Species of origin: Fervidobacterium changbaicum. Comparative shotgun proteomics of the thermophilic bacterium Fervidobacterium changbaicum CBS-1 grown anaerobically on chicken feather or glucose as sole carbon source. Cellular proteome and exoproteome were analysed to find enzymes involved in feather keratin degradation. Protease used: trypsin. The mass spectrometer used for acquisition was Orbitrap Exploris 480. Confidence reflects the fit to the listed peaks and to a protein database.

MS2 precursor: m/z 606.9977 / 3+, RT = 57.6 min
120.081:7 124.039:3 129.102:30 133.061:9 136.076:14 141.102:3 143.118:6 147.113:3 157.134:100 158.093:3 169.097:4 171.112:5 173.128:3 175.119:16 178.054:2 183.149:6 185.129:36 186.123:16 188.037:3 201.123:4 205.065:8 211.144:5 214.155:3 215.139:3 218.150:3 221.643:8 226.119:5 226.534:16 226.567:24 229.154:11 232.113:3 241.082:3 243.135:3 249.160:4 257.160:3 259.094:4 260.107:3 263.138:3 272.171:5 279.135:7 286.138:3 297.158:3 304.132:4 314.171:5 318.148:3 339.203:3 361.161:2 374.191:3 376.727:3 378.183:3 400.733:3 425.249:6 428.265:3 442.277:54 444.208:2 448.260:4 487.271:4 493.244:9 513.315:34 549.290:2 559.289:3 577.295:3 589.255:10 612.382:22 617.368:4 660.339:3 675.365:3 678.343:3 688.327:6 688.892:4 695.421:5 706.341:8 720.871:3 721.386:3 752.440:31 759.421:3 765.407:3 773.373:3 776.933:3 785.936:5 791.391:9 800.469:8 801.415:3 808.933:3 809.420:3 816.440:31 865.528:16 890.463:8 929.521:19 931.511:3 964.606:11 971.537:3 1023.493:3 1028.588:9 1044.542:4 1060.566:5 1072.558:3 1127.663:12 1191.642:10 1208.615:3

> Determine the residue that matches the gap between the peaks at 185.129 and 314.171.
Difference 129.042, in line with glutamate (E) (residue mass 129.043).

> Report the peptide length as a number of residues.
The peptide has 17 residues.

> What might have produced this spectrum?
AIEEGKYVIGM[Oxidation]VAPAVR
Confidence: 0.99

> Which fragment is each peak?
136.076 = imm Y, 141.102 = internal AP-CO, 143.118 = internal IG-CO, 157.134 = a2, 158.093 = y1-NH3, 169.097 = internal AP, 171.112 = internal IG, 175.119 = y1, 185.129 = b2, 186.123 = internal GK, 205.065 = internal GM[Oxidation], 215.139 = internal IE-CO, 221.643 = y4²⁺, 241.082 = internal EE-H2O, 243.135 = internal IE, 257.160 = y5²⁺, 259.094 = internal EE, 263.138 = internal YV, 304.132 = internal GM[Oxidation]V, 314.171 = b3, 318.148 = internal IGM[Oxidation], 339.203 = internal VAPA, 425.249 = y4-NH3, 442.277 = y4, 444.208 = internal EEGK, 513.315 = y5, 612.382 = y6, 688.892 = y13²⁺, 695.421 = y7-CH4SO, 752.440 = y8-CH4SO, 759.421 = y7, 791.391 = b7, 808.933 = y15-H2O²⁺, 809.420 = y15-NH3²⁺, 816.440 = y8, 865.528 = y9-CH4SO, 890.463 = b8, 929.521 = y9, 1028.588 = y10, 1060.566 = b10, 1127.663 = y11-CH4SO

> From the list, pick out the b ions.
b2, b3, b7, b8 and b10.